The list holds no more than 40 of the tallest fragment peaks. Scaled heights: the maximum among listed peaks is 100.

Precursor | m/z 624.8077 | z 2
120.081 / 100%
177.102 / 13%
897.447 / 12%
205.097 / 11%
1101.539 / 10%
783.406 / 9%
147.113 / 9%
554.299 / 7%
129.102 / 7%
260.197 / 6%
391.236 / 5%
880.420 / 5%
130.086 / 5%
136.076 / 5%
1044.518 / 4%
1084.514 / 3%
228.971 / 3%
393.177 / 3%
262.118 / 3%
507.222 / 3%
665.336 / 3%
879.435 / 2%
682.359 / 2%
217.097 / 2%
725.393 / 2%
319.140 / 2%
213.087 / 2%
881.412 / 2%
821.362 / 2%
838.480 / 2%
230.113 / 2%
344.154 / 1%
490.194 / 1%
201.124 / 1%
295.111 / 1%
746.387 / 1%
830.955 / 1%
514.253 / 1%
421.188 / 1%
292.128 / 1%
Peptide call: FGFNTQYMLK
Confidence: 95%
Mods: none; Elemental formula: C59H85N13O15S; Monoisotopic mass: 1247.6009 Da; Bonds covered: 9 of 9
Matched peaks: [(120.08, "immonium F"), (129.10, "y1-H2O"), (130.09, "y1-NH3"), (136.08, "immonium Y"), (147.11, "y1"), (177.10, "a2"), (205.10, "b2"), (230.11, "internal TQ"), (260.20, "y2"), (262.12, "internal FN"), (292.13, "internal QY"), (295.11, "internal YM"), (319.14, "internal GFN"), (344.15, "internal NTQ"), (391.24, "y3"), (393.18, "internal TQY"), (507.22, "internal NTQY"), (514.25, "y8-NH3²⁺"), (554.30, "y4"), (665.34, "y5-NH3"), (682.36, "y5"), (783.41, "y6"), (879.44, "y7-H2O"), (880.42, "y7-NH3"), (897.45, "y7"), (1044.52, "y8"), (1101.54, "y9")]

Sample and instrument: The protease used was trypsin. MS2 spectra: HCD, acquired on Orbitrap Exploris 480.